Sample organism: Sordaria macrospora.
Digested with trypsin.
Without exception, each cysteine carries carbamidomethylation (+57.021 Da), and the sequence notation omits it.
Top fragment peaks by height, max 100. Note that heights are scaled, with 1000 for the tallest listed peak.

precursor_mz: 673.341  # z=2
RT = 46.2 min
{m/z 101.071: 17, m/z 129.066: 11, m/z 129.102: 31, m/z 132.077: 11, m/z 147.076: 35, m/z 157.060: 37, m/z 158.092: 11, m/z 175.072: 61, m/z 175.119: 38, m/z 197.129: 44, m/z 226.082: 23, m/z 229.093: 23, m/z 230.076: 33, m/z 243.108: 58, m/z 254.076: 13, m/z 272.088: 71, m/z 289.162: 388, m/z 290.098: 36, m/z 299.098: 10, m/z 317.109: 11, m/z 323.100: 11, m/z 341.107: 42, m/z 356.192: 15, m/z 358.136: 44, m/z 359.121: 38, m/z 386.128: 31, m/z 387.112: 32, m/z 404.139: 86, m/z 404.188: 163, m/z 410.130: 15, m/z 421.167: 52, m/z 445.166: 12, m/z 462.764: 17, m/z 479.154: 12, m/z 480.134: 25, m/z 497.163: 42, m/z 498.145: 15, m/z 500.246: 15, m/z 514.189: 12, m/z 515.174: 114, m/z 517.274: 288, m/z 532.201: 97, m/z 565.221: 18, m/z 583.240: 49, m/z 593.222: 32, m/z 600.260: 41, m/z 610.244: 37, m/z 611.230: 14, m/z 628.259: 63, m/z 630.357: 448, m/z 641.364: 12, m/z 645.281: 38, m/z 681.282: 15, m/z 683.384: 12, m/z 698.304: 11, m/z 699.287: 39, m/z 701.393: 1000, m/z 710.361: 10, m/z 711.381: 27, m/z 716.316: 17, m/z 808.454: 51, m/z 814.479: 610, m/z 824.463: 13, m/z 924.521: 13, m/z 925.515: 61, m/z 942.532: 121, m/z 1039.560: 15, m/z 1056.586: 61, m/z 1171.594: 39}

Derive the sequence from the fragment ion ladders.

Given a precursor m/z of 673.341 and a charge of 2+, the neutral mass equals 1344.667 Da.

Reading the y ions from the C-terminus, with water plus a proton (19.018) as the start:
y1 175.119: +156.101 = R
y? 289.162: +114.043 = tentatively N, or G + G
y? 404.188: +115.026 = D
y? 517.274: +113.086 = L/I
y? 630.357: +113.083 = L/I
y? 701.393: +71.036 = A
y? 814.479: +113.086 = L/I
y? 942.532: +128.053 = Q
y? 1056.586: +114.054 = N
y? 1171.594: +115.008 = D
Gap between the last y ion and the whole peptide (MH+): 174.08 = tentatively S + S

Here is the b series, read from the N-terminus and starting from a proton (1.007):
b2 175.072: +174.065 = tentatively S + S
b3 290.098: +115.026 = D
b4 404.139: +114.041 = N
b5 532.201: +128.062 = Q
b6 645.281: +113.080 = L/I
b7 716.316: +71.035 = A

That gives [gap 174.065]DNQLALLD[gap 114.043]R; these steps do not settle the rest. Each L may be isoleucine.

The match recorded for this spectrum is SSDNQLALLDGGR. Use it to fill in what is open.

SS weighs 174.064, for the gap of 174.065.
GG weighs 114.043, for the gap of 114.043.
The peptide's calculated mass is 1344.663 Da.

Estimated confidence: very high
What each peak is:
175.119	y1
289.162	y3
404.188	y4
517.274	y5
630.357	y6
701.393	y7
814.479	y8
942.532	y9
1056.586	y10
1171.594	y11
175.072	b2
290.098	b3
404.139	b4
532.201	b5
645.281	b6
716.316	b7
158.092	y1-NH3
500.246	y5-NH3
683.384	y7-H2O
924.521	y9-H2O
925.515	y9-NH3
462.764	y9-H2O++
1039.560	y10-NH3
157.060	b2-H2O
272.088	b3-H2O
386.128	b4-H2O
387.112	b4-NH3
514.189	b5-H2O
515.174	b5-NH3
628.259	b6-NH3
698.304	b7-H2O
699.287	b7-NH3
147.076	a2
230.076	internal-DN
243.108	internal-NQ
299.098	internal-SDN-H2O
317.109	internal-SDN
356.192	internal-NQL
358.136	internal-DNQ
445.166	internal-SDNQ
101.071	Imm-Q